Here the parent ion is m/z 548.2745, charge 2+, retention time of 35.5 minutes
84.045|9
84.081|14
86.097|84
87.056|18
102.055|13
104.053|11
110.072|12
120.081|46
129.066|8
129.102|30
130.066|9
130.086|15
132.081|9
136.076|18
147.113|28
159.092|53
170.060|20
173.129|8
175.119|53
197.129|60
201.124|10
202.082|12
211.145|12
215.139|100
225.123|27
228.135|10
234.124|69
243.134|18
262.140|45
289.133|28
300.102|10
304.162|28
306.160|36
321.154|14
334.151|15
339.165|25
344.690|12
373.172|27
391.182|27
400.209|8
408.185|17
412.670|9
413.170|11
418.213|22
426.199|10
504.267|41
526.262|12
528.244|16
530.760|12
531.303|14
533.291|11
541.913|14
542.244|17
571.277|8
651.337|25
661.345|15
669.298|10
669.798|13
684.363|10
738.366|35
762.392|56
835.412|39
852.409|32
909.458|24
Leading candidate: WFTQQVMR
Confidence in the match: 98%
Competing matches: -
Molecular formula: C50H74N14O12S
Mass error: +1.2 ppm
Backbone bonds with an ion: 6 of 7
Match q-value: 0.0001
Protein: Dynein heavy chain, cytoplasmic (PSYICH_LOCUS14417, A0A9P0D5D5)
Position in protein: 3044-3051
Species: Psylliodes chrysocephalus
Neutral mass: 1094.534 Da
Fragment annotation:
imm. Q-NH3	84.045
imm. M	104.053
imm. F	120.081
imm. W	159.092
y1	175.119
y2-NH3	289.133
y2	306.160
y4	533.291
y5	661.345
y6	762.392
y7	909.458
Further peaks fit a co-eluting peptide: ELNSFLEDK/2 at m/z 547.77, with y1 147.113, b2 243.134, y2 262.140, y3 391.182, y4 504.267, y5 651.337, y6 738.366, y7 852.409

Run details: Sample organism: Psylliodes chrysocephalus. The sample: material: whole body, adult females (pool of 4). The proteins had been digested by trypsin. Instrument: Q Exactive; fragmentation: HCD.